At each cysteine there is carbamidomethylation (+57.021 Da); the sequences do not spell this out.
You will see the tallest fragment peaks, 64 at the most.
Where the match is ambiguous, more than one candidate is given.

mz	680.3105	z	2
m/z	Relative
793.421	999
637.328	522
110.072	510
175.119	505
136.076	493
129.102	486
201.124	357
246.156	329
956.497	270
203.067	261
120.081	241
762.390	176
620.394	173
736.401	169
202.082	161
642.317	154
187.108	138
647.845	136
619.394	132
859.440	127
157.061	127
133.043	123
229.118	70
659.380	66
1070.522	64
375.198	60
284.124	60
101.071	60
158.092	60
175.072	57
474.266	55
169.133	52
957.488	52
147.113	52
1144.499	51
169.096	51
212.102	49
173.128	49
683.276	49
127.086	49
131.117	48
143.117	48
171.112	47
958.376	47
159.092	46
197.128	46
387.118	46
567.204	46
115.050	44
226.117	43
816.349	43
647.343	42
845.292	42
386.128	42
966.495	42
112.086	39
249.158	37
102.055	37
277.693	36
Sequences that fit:
1. SDSNYGVYVEAR	99%
Modifications: none; Chemical formula: C58H86N16O22; Calculated mass: 1358.6103 Da; Matched intensity: 52%; Taxon: Dreissena polymorpha; Observed mass: 1358.606 Da; Order not fixed by the main ion series: S1-D2, N4-Y5
Explained peaks: 102.055 [Imm-E]; 112.086 [Imm-R-NH3]; 136.076 [Imm-Y]; 158.092 [y1-NH3]; 175.072 [a2]; 175.119 [y1]; 201.124 [int. VE-CO]; 202.082 [int. SN]; 203.067 [b2]; 229.118 [int. VE]; 246.156 [y2]; 375.198 [y3]; 386.128 [b4-H2O]; 387.118 [b4-NH3]; 474.266 [y4]; 567.204 [b5]; 637.328 [y5]; 736.401 [y6]; 793.421 [y7]; 1070.522 [y9]

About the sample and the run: Biological source: Dreissena polymorpha. The proteins underwent trypsin digestion. Instrument | Q Exactive HF.